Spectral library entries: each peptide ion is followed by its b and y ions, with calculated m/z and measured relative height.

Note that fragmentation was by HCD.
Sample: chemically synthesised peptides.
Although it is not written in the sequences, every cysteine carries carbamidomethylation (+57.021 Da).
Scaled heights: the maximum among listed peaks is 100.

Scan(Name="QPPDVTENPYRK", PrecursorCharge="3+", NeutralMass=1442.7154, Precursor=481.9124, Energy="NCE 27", mass_to_charge=np.array([1121.559, 1006.532, 907.463, 806.416, 677.373, 658.336, 649.312, 609.809, 563.330, 561.283, 503.769, 466.277, 454.235, 403.711, 339.190, 282.169, 226.119, 147.113]), intensity=np.array([2.00, 3.00, 6.00, 6.00, 14.00, 2.00, 1.00, 100.00, 26.00, 16.00, 15.00, 3.00, 16.00, 2.00, 9.00, 12.00, 1.00, 2.00]), label=["y9+", "y8+", "y7+", "y6+", "y5+", "y11++", "b11++", "y10++", "y4+", "y9++", "y8++", "y3+", "y7++", "y6++", "y5++", "y4++", "b2+", "y1+"])

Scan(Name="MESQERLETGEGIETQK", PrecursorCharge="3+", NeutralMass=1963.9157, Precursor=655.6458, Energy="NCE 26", mass_to_charge=np.array([1003.451, 962.479, 917.445, 874.409, 861.431, 852.924, 809.408, 804.410, 761.325, 745.378, 730.838, 680.857, 675.367, 645.785, 581.264, 552.753, 505.262, 502.229, 481.743, 437.708, 381.166, 376.219, 348.122, 261.090, 147.113]), intensity=np.array([5.00, 9.00, 40.99, 1.00, 10.00, 100.00, 9.00, 4.00, 1.00, 7.00, 1.00, 3.00, 13.00, 3.00, 2.00, 3.00, 5.00, 6.00, 3.00, 1.00, 2.00, 3.00, 2.00, 25.00, 2.00]), label=["b8+", "y9+", "y16++", "b7+", "y8+", "y15++", "y14++", "y7+", "b6+", "y13++", "b13++", "y12++", "y6+", "b11++", "b10++", "b9++", "y4+", "b8++", "y9++", "b7++", "b6++", "y3+", "b3+", "b2+", "y1+"])

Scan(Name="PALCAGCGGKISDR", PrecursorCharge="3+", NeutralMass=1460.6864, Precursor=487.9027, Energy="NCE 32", mass_to_charge=np.array([1180.520, 1020.489, 949.452, 892.431, 732.400, 682.824, 675.378, 647.306, 618.357, 590.763, 570.270, 513.249, 510.748, 490.262, 475.230, 446.719, 442.212, 377.178, 366.704, 338.193, 309.682, 290.146, 282.181, 175.119, 169.097]), intensity=np.array([8.00, 30.00, 35.01, 10.00, 31.01, 40.99, 10.00, 60.01, 6.00, 100.00, 2.00, 3.00, 38.99, 31.01, 24.00, 10.00, 6.00, 25.00, 6.00, 2.00, 2.00, 3.00, 11.00, 28.00, 64.01]), label=["y11+", "y10+", "y9+", "y8+", "y7+", "y13++", "y6+", "y12++", "y5+", "y11++", "b6+", "b5+", "y10++", "y4+", "y9++", "y8++", "b4+", "y3+", "y7++", "y6++", "y5++", "y2+", "b3+", "y1+", "b2+"])

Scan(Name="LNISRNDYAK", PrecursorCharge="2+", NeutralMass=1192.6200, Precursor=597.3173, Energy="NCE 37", mass_to_charge=np.array([1080.543, 1047.522, 976.485, 966.500, 853.416, 813.421, 540.775, 381.213, 341.218, 228.134, 218.150, 147.113]), intensity=np.array([18.01, 20.00, 25.00, 18.99, 18.01, 91.02, 9.00, 21.00, 7.00, 43.99, 25.00, 100.00]), label=["y9+", "b9+", "b8+", "y8+", "y7+", "b7+", "y9++", "y3+", "b3+", "b2+", "y2+", "y1+"])

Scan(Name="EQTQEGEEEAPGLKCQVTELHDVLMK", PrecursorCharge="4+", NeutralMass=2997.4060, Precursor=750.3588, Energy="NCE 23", mass_to_charge=np.array([1256.607, 1192.085, 1099.053, 1085.566, 1034.532, 984.518, 970.011, 934.492, 914.442, 885.966, 880.760, 838.073, 800.913, 795.059, 776.052, 736.865, 733.038, 690.024, 647.010, 623.330, 616.257, 605.333, 490.306, 428.241, 391.237, 359.156, 278.153, 258.108, 147.113]), intensity=np.array([3.03, 3.03, 6.06, 12.12, 9.09, 9.09, 15.15, 60.60, 42.43, 3.03, 15.15, 57.57, 6.06, 100.00, 6.06, 9.09, 27.27, 9.09, 18.18, 30.30, 6.06, 6.06, 6.06, 6.06, 3.03, 18.18, 6.06, 33.33, 9.09]), label=["y22++", "y21++", "y19++", "y9+", "y18++", "y8+", "y17++", "y16++", "y24+++", "y15++", "y23+++", "y22+++", "y13++", "y21+++", "y20+++", "y12++", "y19+++", "y18+++", "y17+++", "y16+++", "b5+", "y5+", "y4+", "y7++", "y3+", "b3+", "y2+", "b2+", "y1+"])

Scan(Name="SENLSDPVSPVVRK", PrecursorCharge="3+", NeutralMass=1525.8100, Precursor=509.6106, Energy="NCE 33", mass_to_charge=np.array([1083.616, 996.584, 881.557, 842.389, 784.504, 743.321, 685.436, 655.875, 646.268, 598.854, 598.404, 542.311, 531.241, 501.351, 498.795, 444.209, 441.282, 402.282, 343.221, 331.125, 303.214, 299.705, 251.179, 217.082, 147.113]), intensity=np.array([20.00, 10.00, 60.99, 2.00, 12.00, 5.00, 100.00, 14.00, 13.00, 8.00, 75.00, 18.99, 2.00, 11.00, 9.00, 7.00, 64.99, 7.00, 21.00, 24.00, 5.00, 26.00, 1.00, 45.00, 5.00]), label=["y10+", "y9+", "y8+", "b8+", "y7+", "b7+", "y6+", "y12++", "b6+", "y11++", "y5+", "y10++", "b5+", "y4+", "y9++", "b4+", "y8++", "y3+", "y6++", "b3+", "y2+", "y5++", "y4++", "b2+", "y1+"])

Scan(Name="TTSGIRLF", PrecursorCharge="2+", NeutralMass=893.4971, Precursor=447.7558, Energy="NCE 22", mass_to_charge=np.array([793.457, 729.425, 692.409, 616.341, 605.377, 548.355, 435.271, 397.232, 347.156, 346.708, 279.170, 203.103, 166.086]), intensity=np.array([5.00, 3.00, 100.00, 1.00, 14.00, 3.00, 5.00, 6.00, 1.00, 4.00, 2.00, 40.99, 2.00]), label=["y7+", "b7+", "y6+", "b6+", "y5+", "y4+", "y3+", "y7++", "b4+", "y6++", "y2+", "b2+", "y1+"])

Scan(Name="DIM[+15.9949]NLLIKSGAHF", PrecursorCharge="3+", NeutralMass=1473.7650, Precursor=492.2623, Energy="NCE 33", mass_to_charge=np.array([1099.626, 985.583, 872.499, 759.415, 716.365, 646.331, 623.834, 603.281, 550.317, 518.236, 493.295, 490.197, 436.753, 431.204, 380.211, 376.154, 374.182, 323.669, 303.145, 229.118, 166.086]), intensity=np.array([2.86, 8.57, 31.42, 42.85, 1.43, 48.56, 100.00, 7.14, 41.43, 57.13, 18.57, 4.28, 20.00, 17.14, 12.85, 14.28, 4.28, 18.57, 48.56, 41.43, 70.02]), label=["y10+", "y9+", "y8+", "y7+", "b6+", "y6+", "y11++", "b5+", "y10++", "y5+", "y9++", "b4+", "y8++", "y4+", "y7++", "b3+", "y3+", "y6++", "y2+", "b2+", "y1+"])